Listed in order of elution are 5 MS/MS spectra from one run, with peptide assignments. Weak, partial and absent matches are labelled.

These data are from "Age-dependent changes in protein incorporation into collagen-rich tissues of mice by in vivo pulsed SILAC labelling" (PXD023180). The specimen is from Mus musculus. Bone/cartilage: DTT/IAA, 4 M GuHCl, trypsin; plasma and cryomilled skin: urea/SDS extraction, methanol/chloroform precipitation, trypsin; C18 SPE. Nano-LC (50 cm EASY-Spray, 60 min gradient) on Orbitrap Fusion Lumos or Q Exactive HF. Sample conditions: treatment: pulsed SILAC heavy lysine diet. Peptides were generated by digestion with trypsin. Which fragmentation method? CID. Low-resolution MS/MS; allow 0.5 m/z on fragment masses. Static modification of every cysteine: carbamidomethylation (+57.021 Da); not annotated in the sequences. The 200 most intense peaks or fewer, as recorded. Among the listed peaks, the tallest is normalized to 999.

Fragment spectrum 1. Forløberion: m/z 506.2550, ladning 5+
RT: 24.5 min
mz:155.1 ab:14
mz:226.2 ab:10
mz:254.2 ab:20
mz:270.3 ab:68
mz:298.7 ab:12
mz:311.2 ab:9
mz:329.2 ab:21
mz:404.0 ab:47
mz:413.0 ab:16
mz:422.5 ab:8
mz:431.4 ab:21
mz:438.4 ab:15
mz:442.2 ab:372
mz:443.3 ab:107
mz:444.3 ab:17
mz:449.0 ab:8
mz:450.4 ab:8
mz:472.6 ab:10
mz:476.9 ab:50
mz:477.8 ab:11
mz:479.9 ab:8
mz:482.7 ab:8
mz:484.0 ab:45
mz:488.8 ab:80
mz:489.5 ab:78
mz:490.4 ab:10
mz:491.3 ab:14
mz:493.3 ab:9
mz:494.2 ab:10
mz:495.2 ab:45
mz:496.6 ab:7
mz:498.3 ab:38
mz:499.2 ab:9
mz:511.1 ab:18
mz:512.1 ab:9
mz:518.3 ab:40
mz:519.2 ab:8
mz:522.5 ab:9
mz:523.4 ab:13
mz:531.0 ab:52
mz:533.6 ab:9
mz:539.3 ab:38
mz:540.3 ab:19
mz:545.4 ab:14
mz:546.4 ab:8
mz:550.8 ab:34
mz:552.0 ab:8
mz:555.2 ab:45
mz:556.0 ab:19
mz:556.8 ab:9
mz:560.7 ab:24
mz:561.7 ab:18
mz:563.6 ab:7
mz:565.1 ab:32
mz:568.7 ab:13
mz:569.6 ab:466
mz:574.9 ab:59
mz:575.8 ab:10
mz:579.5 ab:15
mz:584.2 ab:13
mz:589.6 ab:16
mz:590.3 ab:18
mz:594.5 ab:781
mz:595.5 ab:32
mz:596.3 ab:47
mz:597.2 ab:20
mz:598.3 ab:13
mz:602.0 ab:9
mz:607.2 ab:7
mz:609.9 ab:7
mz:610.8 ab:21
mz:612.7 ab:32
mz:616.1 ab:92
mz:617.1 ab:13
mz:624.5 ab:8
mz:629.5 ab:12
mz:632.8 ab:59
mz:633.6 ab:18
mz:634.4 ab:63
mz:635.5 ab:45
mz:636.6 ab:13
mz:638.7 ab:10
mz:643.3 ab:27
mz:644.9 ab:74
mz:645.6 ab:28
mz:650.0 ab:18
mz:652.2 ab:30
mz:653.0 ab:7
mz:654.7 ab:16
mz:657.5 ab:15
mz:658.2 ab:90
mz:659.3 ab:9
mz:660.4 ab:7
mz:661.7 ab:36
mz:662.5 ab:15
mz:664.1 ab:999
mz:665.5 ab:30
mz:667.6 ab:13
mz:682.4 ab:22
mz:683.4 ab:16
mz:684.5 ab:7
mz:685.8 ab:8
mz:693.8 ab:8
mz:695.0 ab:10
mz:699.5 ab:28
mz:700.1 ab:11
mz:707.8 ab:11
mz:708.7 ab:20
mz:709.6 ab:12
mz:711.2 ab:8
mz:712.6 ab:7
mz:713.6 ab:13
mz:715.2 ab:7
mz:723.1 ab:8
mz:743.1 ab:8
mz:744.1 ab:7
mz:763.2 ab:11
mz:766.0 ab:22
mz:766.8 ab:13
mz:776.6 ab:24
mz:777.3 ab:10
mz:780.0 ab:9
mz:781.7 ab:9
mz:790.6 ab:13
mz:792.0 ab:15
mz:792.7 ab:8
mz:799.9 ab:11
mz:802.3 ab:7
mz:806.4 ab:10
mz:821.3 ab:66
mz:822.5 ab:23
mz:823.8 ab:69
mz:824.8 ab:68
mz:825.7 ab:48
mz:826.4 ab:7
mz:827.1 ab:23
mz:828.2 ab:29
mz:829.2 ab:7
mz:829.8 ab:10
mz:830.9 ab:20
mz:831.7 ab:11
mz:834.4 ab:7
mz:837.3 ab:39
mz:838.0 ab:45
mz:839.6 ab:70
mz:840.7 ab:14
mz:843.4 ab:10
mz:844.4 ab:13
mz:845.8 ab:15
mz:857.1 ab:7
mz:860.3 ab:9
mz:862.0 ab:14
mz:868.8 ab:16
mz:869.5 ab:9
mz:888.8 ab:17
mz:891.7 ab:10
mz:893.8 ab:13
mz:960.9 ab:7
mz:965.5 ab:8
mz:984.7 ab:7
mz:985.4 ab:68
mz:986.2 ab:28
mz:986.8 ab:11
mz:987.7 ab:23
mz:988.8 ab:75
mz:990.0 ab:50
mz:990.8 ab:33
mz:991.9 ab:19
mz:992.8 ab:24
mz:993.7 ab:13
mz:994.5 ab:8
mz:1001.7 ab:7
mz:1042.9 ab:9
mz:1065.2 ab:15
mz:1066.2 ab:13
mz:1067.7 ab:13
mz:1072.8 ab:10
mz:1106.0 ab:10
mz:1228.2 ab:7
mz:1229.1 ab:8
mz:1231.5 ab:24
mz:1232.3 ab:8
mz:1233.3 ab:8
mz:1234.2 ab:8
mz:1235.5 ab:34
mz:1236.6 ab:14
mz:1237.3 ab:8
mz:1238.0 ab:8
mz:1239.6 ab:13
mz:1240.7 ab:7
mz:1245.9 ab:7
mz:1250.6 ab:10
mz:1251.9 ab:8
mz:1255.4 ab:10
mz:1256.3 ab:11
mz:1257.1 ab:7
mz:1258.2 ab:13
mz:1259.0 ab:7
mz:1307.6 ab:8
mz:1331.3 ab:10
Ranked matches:
1. GPVGPHGPP(+15.99)GKDGTSGHPGP(+15.99)IGPP(+15.99)GPR | low
2. GPVGPHGPPGKDGTSGHP(+15.99)GP(+15.99)IGPP(+15.99)GPR | very low
The peaks do not settle the modification site.
Matched peaks (best match): 329.2 y3, 442.2 y4, 443.3 y4+i, 539.3 y5, 569.6 b19(3+), 596.3 y6, 597.2 y6+i, 664.1 b22(3+), 766.0 y16(2+), 776.6 b17(2+)

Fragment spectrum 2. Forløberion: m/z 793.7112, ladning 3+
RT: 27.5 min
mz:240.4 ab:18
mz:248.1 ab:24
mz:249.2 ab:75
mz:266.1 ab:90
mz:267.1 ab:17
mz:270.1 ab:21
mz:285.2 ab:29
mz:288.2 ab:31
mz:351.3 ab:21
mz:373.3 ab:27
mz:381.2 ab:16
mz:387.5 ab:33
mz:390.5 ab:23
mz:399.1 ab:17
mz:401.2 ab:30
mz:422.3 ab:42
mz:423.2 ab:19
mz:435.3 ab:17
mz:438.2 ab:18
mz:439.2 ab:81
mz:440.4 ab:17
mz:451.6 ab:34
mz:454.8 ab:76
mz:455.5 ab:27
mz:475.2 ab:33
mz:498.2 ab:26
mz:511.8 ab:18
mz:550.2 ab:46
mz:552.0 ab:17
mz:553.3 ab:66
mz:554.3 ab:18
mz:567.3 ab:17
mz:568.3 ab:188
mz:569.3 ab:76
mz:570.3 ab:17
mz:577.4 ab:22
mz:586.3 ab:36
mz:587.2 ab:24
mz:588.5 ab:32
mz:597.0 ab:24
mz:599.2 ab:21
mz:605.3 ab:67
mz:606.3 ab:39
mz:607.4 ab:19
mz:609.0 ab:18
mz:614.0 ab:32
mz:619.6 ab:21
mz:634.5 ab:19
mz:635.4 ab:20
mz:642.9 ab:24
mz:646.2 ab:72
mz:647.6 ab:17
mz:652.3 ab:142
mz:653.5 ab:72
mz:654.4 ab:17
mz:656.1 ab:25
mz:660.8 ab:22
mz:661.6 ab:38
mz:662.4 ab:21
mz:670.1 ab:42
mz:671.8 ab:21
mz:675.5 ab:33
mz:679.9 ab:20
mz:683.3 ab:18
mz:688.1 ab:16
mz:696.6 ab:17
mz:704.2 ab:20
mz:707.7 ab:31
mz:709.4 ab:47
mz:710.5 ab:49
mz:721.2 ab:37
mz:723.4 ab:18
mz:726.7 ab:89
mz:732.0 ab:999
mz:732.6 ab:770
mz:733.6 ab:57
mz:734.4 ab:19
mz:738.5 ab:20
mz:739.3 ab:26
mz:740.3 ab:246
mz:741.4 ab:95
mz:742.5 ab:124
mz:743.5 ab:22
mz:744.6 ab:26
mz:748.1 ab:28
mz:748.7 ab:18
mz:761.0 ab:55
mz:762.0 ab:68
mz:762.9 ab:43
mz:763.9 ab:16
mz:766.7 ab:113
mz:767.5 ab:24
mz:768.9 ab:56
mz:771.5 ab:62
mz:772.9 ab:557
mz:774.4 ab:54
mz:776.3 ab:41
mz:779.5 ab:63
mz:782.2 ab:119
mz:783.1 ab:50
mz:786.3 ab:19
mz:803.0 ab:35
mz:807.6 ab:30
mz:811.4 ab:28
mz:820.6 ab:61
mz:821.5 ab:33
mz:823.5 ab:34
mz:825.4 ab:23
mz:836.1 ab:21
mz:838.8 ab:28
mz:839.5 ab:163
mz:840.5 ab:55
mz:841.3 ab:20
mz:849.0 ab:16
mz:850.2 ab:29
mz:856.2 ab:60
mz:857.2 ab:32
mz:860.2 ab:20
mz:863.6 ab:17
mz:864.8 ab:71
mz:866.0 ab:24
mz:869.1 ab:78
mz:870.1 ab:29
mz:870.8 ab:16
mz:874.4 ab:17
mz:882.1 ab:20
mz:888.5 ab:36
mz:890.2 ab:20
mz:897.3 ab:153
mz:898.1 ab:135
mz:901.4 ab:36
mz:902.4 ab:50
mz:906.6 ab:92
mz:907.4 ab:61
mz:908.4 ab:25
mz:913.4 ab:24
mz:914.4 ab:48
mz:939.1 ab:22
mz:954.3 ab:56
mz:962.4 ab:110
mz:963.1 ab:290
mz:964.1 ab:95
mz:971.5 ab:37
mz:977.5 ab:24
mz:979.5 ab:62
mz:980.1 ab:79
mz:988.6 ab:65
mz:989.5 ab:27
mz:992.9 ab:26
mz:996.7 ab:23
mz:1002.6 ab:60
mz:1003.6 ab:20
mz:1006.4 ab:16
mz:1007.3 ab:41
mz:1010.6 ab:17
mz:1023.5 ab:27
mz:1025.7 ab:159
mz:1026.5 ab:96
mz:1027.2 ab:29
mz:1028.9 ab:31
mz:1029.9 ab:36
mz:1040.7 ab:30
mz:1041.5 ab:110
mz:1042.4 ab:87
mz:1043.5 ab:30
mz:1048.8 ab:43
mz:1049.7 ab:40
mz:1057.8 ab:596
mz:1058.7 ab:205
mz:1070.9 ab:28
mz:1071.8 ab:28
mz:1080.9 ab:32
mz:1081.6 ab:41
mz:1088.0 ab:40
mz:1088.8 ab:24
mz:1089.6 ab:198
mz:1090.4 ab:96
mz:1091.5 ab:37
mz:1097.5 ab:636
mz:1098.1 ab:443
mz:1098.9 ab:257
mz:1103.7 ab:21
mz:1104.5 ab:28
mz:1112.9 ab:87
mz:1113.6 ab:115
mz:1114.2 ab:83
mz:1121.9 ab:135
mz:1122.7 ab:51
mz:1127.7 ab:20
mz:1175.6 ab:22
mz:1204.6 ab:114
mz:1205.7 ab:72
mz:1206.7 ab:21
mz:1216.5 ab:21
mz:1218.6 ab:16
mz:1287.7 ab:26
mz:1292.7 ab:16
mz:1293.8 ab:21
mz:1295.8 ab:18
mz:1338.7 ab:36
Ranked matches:
1. HQGVMVGM(+15.99)GQK(+6.02)DSYVGDEAQSK(+6.02) | very high
Matched peaks: 266.1 b2, 439.2 y4, 440.4 y4+i, 553.3 b5, 554.3 b5+i, 568.3 y5, 569.3 y5+i, 652.3 b6, 653.5 b6+i, 709.4 b7, 740.3 y7, 741.4 y7+i, 839.5 y8, 840.5 y8+i, 906.6 b17(2+), 913.4 b9, 962.4 b18-NH3(2+) or b18-H2O(2+), 1041.5 b10, 1042.4 b10+i, 1057.8 y20(2+), 1089.6 y10, 1090.4 y10+i, 1114.2 b21(2+), 1121.9 y21(2+), 1175.6 b11, 1204.6 y11, 1205.7 y11+i, 1338.7 y12

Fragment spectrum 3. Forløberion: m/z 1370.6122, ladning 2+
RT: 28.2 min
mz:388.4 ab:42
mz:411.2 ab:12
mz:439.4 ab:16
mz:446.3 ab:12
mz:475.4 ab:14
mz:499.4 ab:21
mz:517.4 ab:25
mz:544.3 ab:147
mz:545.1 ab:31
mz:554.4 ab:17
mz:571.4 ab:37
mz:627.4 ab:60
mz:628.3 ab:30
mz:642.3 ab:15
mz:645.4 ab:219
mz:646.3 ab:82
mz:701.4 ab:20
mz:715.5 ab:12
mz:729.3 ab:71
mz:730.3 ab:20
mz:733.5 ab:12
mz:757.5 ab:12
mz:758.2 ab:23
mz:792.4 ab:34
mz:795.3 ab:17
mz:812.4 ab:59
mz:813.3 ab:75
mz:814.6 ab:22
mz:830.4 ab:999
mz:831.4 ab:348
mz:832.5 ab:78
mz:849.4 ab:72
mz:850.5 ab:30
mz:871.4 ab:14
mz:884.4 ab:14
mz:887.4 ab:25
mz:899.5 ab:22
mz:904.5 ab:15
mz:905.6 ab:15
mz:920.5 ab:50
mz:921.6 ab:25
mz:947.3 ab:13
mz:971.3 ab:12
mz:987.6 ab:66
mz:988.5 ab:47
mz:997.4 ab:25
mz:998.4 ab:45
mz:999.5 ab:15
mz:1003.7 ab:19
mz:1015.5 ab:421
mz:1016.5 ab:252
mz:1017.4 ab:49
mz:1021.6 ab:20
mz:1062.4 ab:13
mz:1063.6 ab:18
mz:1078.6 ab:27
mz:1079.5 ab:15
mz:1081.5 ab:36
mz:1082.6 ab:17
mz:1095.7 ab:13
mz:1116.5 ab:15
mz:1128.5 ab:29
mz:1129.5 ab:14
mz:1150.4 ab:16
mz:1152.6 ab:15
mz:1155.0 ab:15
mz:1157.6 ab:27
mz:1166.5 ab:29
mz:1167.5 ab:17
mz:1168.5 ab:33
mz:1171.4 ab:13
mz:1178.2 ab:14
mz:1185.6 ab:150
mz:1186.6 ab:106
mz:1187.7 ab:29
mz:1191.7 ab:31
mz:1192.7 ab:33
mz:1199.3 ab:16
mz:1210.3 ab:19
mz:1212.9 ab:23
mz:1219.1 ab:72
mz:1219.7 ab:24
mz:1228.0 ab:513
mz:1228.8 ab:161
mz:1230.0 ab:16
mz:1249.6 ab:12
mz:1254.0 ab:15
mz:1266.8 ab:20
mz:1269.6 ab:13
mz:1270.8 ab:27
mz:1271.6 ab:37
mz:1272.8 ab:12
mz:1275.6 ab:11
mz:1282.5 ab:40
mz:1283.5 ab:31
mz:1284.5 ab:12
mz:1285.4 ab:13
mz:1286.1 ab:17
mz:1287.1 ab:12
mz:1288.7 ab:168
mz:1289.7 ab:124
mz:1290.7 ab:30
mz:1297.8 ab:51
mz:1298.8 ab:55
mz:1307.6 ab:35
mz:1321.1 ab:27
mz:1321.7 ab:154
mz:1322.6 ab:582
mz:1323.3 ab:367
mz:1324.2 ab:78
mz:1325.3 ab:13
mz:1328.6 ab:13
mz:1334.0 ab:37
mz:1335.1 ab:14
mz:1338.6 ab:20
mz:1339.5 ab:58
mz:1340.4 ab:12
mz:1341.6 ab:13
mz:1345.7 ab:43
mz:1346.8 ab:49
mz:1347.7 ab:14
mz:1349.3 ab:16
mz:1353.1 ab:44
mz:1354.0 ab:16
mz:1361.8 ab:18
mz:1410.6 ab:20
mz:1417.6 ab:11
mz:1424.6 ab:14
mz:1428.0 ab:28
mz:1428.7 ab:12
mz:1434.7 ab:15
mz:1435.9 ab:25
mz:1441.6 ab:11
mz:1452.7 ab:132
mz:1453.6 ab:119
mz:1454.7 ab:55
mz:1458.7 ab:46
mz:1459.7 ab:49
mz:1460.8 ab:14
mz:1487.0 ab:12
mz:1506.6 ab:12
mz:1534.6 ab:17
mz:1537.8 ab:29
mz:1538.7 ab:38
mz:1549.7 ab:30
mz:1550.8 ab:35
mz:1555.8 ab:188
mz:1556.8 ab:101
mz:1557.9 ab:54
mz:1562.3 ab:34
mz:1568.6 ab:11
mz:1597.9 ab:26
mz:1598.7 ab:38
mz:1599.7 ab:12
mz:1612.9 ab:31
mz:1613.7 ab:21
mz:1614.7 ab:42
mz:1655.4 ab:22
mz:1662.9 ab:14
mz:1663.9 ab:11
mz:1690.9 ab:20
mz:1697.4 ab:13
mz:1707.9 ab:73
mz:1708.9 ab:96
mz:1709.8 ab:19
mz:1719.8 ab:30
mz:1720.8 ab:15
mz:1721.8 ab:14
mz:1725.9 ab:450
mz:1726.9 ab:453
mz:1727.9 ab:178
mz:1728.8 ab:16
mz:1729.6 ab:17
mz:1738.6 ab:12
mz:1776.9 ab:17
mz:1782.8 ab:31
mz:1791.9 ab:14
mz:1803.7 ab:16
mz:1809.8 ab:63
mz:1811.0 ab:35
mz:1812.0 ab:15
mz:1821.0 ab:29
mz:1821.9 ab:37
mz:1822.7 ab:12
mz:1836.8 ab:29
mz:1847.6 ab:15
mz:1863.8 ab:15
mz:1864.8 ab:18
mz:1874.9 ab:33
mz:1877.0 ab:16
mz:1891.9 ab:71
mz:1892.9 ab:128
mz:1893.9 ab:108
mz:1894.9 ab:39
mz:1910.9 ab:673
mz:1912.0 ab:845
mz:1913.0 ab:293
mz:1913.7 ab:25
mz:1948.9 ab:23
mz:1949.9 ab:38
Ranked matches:
1. GNDGARGSDGQP(+15.99)GPP(+15.99)GPP(+15.99)GTAGFP(+15.99)GSP(+15.99)GAK | moderate
Matched peaks: 388.4 y4, 571.4 b6, 627.4 y7-H2O, 645.4 y7, 646.3 y7+i, 792.4 y8, 812.4 b9-H2O, 813.3 b9-NH3, 830.4 b9, 831.4 b9+i, 849.4 y9, 850.5 y9+i, 887.4 b10, 920.5 y10, 921.6 y10+i, 987.6 a11, 997.4 b11-H2O, 998.4 b11-NH3, 999.5 b11-NH3+i, 1015.5 b11, 1016.5 b11+i, 1021.6 y11, 1078.6 y12, 1079.5 y12+i, 1128.5 b12, 1129.5 b12+i, 1157.6 a13, 1168.5 b13-NH3, 1185.6 b13, 1186.6 b13+i, 1191.7 y13, 1228.0 y27(2+), 1271.6 y14-NH3, 1272.8 y14-NH3+i, 1282.5 b14, 1283.5 b14+i, 1288.7 y14, 1289.7 y14+i, 1345.7 y15, 1452.7 b16, 1453.6 b16+i, 1458.7 y16, 1459.7 y16+i, 1537.8 y17-H2O, 1538.7 y17-NH3, 1549.7 b17, 1550.8 b17+i, 1555.8 y17, 1556.8 y17+i, 1612.9 y18, 1613.7 y18+i, 1707.9 y19-H2O, 1708.9 y19-NH3, 1709.8 y19-NH3+i, 1719.8 b19, 1720.8 b19+i, 1725.9 y19, 1726.9 y19+i, 1821.0 b20, 1821.9 b20+i, 1874.9 b21-NH3, 1891.9 b21, 1892.9 y21-H2O, 1910.9 y21, 1912.0 y21+i, 1948.9 b22

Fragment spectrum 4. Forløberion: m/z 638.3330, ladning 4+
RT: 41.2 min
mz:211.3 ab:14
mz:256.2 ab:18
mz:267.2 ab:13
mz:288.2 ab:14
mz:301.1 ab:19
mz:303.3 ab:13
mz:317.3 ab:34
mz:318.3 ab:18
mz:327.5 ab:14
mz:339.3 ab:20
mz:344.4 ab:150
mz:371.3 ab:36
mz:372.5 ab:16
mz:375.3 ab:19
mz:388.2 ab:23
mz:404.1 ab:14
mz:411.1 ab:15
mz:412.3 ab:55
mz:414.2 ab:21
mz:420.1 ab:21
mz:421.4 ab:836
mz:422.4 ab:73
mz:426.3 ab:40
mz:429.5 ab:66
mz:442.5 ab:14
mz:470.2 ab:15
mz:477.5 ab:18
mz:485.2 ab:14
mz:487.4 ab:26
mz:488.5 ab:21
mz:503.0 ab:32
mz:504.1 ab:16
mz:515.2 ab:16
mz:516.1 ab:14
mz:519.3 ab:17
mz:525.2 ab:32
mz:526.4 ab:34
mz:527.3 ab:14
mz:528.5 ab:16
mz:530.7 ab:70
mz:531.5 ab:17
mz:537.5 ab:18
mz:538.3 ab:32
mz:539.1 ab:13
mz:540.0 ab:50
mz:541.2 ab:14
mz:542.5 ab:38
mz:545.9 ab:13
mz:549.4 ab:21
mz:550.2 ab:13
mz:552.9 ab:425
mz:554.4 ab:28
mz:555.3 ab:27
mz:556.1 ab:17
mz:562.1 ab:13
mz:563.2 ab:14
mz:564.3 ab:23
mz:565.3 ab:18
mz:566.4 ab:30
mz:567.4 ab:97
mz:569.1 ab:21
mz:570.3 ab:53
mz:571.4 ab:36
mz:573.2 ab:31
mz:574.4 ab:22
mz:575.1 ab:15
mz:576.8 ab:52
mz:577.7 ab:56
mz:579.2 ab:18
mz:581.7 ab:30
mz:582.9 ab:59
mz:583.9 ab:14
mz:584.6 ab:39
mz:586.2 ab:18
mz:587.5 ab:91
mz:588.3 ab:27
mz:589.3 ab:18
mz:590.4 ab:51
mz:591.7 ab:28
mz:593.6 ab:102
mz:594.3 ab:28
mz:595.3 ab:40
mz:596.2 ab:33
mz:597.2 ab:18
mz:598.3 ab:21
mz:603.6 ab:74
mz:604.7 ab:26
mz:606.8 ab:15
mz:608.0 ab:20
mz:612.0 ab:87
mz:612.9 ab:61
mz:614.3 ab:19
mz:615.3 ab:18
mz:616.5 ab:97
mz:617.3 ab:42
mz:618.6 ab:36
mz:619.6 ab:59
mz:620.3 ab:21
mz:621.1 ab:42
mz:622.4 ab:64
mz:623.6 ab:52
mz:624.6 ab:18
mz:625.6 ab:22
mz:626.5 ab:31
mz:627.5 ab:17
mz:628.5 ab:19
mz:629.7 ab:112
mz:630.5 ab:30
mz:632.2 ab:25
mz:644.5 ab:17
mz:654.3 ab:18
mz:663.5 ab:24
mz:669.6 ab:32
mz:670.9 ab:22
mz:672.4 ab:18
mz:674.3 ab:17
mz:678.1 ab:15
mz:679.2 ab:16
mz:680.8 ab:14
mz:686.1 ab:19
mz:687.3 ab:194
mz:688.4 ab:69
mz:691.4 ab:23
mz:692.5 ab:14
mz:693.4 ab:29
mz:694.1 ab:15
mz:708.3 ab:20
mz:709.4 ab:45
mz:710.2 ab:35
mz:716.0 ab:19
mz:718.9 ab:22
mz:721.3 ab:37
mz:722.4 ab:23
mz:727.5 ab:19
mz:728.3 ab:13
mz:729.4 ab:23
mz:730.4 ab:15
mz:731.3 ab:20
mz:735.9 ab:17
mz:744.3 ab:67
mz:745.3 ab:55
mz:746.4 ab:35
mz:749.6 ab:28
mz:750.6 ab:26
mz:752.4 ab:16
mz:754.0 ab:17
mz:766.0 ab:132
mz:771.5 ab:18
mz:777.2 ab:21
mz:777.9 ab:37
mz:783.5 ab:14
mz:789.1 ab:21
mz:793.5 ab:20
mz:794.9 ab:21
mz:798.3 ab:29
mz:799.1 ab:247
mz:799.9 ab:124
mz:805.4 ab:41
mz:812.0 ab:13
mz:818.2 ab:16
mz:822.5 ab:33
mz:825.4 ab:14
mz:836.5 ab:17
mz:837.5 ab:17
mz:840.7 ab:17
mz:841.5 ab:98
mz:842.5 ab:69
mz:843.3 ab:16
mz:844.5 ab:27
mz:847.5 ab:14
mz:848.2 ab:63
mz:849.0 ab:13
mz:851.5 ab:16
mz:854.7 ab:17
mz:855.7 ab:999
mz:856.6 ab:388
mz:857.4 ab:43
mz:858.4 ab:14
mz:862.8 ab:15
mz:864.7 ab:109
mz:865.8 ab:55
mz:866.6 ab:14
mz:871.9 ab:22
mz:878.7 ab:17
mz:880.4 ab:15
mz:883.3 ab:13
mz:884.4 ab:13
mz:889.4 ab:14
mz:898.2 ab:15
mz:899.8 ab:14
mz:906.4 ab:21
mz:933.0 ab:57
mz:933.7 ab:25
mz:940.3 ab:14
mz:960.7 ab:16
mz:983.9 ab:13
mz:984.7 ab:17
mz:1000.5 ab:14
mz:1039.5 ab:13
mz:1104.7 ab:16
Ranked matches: unidentified

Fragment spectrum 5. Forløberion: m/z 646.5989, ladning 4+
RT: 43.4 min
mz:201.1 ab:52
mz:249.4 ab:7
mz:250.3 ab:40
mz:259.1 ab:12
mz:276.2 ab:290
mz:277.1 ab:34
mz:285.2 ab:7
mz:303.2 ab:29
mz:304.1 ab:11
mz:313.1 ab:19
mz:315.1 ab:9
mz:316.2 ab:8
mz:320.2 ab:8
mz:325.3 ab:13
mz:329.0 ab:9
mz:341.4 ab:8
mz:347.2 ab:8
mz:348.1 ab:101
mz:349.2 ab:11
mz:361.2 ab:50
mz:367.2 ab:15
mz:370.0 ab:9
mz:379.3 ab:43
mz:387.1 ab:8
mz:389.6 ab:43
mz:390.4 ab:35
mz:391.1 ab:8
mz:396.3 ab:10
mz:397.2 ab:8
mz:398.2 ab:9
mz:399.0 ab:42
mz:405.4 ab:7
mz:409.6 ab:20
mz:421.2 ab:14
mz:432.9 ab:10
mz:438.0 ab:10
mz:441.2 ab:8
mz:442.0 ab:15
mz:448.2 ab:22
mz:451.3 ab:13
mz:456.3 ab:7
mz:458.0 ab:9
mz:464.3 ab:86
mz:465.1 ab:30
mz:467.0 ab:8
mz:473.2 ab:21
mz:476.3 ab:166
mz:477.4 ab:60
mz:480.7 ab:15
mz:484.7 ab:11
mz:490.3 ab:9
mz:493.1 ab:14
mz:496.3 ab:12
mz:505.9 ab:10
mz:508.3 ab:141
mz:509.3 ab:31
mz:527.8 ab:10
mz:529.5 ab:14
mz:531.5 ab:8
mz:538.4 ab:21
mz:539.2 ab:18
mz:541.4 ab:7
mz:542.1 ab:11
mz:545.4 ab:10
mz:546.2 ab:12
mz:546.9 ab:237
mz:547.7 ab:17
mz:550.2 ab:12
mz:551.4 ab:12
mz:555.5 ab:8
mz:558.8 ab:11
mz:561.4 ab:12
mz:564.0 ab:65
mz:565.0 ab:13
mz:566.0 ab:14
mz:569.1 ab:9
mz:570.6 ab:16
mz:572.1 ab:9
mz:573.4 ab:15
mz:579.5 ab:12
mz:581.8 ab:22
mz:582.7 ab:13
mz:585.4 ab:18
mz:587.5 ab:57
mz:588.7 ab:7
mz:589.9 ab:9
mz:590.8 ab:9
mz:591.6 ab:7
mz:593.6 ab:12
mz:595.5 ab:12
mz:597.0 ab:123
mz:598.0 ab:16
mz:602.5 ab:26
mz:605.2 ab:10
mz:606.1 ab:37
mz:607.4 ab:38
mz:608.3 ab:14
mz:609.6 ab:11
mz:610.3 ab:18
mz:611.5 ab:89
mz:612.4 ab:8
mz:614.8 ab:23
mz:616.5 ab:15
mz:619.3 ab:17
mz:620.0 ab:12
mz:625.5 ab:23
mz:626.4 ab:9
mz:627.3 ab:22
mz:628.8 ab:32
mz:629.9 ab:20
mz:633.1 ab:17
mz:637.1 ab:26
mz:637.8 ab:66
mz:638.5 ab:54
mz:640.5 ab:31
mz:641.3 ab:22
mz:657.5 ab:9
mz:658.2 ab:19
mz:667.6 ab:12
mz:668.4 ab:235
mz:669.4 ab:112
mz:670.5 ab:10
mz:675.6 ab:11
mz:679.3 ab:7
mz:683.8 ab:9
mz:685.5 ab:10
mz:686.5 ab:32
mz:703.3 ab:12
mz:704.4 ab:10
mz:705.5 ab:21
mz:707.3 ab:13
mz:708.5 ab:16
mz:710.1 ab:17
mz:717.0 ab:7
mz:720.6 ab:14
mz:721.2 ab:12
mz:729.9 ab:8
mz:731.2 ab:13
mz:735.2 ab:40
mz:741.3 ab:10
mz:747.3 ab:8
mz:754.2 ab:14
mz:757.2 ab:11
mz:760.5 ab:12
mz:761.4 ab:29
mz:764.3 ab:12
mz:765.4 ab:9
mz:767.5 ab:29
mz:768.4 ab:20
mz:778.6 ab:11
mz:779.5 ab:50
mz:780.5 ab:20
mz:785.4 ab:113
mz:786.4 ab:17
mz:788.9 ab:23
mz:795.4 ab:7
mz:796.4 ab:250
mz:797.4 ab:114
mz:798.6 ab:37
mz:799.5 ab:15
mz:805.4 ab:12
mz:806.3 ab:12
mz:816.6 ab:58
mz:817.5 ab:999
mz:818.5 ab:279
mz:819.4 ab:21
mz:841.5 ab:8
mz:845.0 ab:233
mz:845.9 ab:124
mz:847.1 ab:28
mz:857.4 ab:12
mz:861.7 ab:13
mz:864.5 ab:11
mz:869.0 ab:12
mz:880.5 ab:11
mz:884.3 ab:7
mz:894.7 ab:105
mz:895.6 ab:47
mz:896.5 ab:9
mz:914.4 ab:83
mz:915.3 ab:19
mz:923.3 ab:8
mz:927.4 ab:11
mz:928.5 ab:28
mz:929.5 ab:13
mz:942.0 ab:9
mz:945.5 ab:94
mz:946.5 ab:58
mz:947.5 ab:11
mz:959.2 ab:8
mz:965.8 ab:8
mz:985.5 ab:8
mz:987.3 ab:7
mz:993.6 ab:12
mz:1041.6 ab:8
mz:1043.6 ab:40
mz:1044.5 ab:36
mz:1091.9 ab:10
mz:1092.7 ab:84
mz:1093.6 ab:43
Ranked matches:
1. VGAVNADK(+6.02)HQSLGGQYGVQGFPTIK(+6.02) | very high
Matched peaks: 464.3 y4, 465.1 y4+i, 597.0 b18(3+), 611.5 y5, 612.4 y5+i, 627.3 b7, 668.4 y6, 669.4 y6+i, 761.4 b8, 796.4 y7, 797.4 y7+i, 816.6 b16(2+), 845.0 b17(2+), 894.7 b18(2+)